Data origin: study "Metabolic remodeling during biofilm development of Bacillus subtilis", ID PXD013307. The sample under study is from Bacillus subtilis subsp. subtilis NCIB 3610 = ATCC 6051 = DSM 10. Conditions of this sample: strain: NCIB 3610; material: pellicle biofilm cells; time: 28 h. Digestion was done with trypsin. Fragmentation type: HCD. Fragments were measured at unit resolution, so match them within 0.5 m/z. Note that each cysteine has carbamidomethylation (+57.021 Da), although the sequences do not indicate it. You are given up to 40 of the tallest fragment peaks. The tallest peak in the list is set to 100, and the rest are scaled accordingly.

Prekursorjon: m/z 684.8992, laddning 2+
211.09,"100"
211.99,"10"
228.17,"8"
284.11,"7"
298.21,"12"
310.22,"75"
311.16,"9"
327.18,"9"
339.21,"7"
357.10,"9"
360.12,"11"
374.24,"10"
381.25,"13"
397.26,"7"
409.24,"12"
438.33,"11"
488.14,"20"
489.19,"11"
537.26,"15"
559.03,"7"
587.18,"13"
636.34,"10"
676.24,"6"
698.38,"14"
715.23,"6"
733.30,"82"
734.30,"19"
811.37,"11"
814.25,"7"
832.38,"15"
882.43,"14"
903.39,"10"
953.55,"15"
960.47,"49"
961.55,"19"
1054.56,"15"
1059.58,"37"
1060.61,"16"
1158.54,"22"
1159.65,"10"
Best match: PLVVGAVPFDQVK
ID confidence: 99%
Mods: none; Molecular formula: C65H105N15O17; Theoretical neutral mass: 1367.7813 Da; Precursor error: +1.9 ppm; Intensity explained: 74%; Cleavages seen: 8 of 12; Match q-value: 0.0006; Organism: Bacillus subtilis; Order taken from the database: P1-L2, P8-F9, Q11-K13
Matched peaks: [(211.09, "b2+"), (228.17, "y2-H2O+"), (310.22, "b3+"), (357.10, "y3-NH3+"), (374.24, "y3+"), (381.25, "a4+"), (409.24, "b4+"), (438.33, "a5+"), (489.19, "y4+"), (537.26, "b6+"), (636.34, "b7+ or y5+"), (733.30, "y6+"), (734.30, "y6+ isotope"), (814.25, "y7-H2O+"), (832.38, "y7+"), (903.39, "y8+"), (960.47, "y9+"), (961.55, "y9+ isotope"), (1059.58, "y10+"), (1060.61, "y10+ isotope"), (1158.54, "y11+"), (1159.65, "y11+ isotope")]